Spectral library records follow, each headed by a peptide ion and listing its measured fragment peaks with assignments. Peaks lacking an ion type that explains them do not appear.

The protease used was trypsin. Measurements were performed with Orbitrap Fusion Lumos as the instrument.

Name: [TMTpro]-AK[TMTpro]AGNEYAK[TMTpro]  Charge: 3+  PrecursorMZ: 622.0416
[
x=305.214 y=565 intact tag
x=376.251 y=460 b1
x=404.779 y=240 b2++
x=451.320 y=1000 y1
x=522.357 y=864 y2
x=525.831 y=338 b5++
x=590.352 y=945 b6++
x=616.367 y=320 prec-NH3+++
x=671.884 y=631 b7++
x=685.419 y=678 y3
x=707.403 y=478 b8++
x=744.937 y=398 y8++
x=985.529 y=344 y6
x=1056.563 y=548 y7
]
Confidence in the match: 0.99

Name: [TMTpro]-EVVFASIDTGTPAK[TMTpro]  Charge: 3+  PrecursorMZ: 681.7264
[
x=120.081 y=328 Imm-F
x=159.076 y=80 int. AS
x=201.123 y=47 int. SI
x=217.082 y=46 int. DT
x=305.215 y=96 intact tag
x=310.208 y=268 y3++
x=316.150 y=69 int. SID
x=380.237 y=110 y5-H2O++
x=434.257 y=172 b1
x=451.320 y=574 y1
x=522.357 y=328 y2
x=533.324 y=296 b2
x=604.398 y=72 a3
x=619.409 y=1000 y3
x=632.394 y=935 b3
x=720.455 y=59 y4
x=759.468 y=75 y5-H2O
x=777.477 y=73 y5
x=779.461 y=386 b4
x=850.498 y=334 b5
x=860.512 y=48 y6-H2O
x=919.519 y=362 b6-H2O
x=937.530 y=268 b6
x=1165.647 y=78 b8
]
Confidence in the match: 0.99

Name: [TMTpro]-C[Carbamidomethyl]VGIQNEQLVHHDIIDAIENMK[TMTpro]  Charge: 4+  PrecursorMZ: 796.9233
[
x=305.214 y=119 intact tag
x=372.149 y=77 int. QNE
x=451.320 y=1000 y1
x=465.245 y=177 b1
x=564.311 y=100 b2
x=582.360 y=401 y2
x=612.310 y=598 b13+++
x=621.335 y=552 b3
x=650.005 y=283 b14+++
x=696.403 y=527 y3
x=726.042 y=767 b16+++
x=734.419 y=476 b4
x=749.722 y=168 b17+++
x=750.057 y=253 b17+++ isotope
x=807.433 y=131 y4-H2O
x=808.422 y=206 y4-NH3
x=825.445 y=414 y4
x=862.478 y=177 b5
x=917.961 y=349 b13++
x=974.506 y=253 b14++
x=1031.046 y=74 b15++
x=1031.545 y=108 b15++ isotope
x=1088.559 y=377 b16++
x=1105.555 y=69 b7
x=1124.078 y=222 b17++
x=1124.580 y=389 b17++ isotope
x=1445.778 y=91 b10
]
Confidence in the match: 0.99

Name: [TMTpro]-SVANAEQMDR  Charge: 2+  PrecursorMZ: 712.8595
[
x=175.119 y=1000 y1
x=273.119 y=167 y2-NH3
x=290.146 y=85 y2
x=305.215 y=103 intact tag
x=392.247 y=465 b1
x=404.160 y=133 y3-NH3
x=421.186 y=113 y3
x=463.321 y=101 a2
x=491.316 y=322 b2
x=532.218 y=126 y4-NH3
x=549.245 y=659 y4
x=562.353 y=352 b3
x=676.396 y=481 b4
x=678.289 y=81 y5
x=703.855 y=182 prec-H2O++
x=704.348 y=232 prec-NH3++
x=747.433 y=382 b5
x=749.325 y=154 y6
x=846.341 y=149 y7-NH3
x=848.482 y=78 a6
x=863.368 y=186 y7
x=876.474 y=567 b6
x=934.403 y=390 y8
x=1004.535 y=231 b7
x=1033.471 y=335 y9
x=1250.595 y=404 b9
]
Confidence in the match: 0.99

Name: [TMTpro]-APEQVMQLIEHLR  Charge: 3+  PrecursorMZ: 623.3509
[
x=260.108 y=120 int. MQ
x=355.161 y=171 int. PEQ
x=376.252 y=869 b1
x=425.263 y=167 y3
x=554.303 y=175 y4
x=602.346 y=691 b3
x=667.388 y=455 y5
x=702.414 y=167 a4
x=730.405 y=1000 b4
x=780.472 y=668 y6
x=829.471 y=346 b5
x=908.529 y=658 y7
x=1039.570 y=507 y8
x=1138.632 y=143 y9
]
Confidence in the match: 0.99